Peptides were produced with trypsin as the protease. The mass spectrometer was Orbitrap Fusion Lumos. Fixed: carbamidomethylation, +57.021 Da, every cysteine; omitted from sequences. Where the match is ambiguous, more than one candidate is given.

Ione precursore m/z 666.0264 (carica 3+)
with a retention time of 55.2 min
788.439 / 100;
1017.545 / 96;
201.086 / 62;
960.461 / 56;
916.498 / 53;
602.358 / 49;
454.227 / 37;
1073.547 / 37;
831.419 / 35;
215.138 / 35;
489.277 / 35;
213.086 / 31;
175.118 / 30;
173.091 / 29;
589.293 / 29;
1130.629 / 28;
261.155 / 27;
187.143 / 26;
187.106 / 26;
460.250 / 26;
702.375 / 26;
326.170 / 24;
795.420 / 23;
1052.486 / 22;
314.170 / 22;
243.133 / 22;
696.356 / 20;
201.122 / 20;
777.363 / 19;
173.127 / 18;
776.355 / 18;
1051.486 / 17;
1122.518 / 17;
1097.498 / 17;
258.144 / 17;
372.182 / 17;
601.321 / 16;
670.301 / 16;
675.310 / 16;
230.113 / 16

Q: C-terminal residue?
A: K, lysine.

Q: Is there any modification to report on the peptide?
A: Yes, it has cyclisation to pyroglutamate on the N-terminus.

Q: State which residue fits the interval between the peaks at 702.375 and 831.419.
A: A gap of 129.044 fits glutamate (E), residue mass 129.043.

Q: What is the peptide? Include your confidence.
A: [Gln->pyro-Glu]-QVKDLEVKLEELEAQGGK (prob. 99%)

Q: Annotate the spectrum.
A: 187.106 (y2-17), 261.155 (y3), 314.170 (int. LEA), 372.182 (y4-17), 454.227 (b4), 460.250 (y5), 589.293 (y6), 601.321 (y11(2+)), 696.356 (b6), 702.375 (y7), 795.420 (b7), 831.419 (y8), 960.461 (y9), 1073.547 (y10)

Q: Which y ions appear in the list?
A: y3, y5, y6, y7, y8, y9, y10 and y11.

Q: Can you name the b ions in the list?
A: b4, b6 and b7.

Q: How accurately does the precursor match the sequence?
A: With a calculated m/z of 666.0248, the error comes to +2.5 ppm.

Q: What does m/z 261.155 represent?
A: The peak at m/z 261.155 is assigned to y3, which represents the last 3 residues (GGK), charge 1+.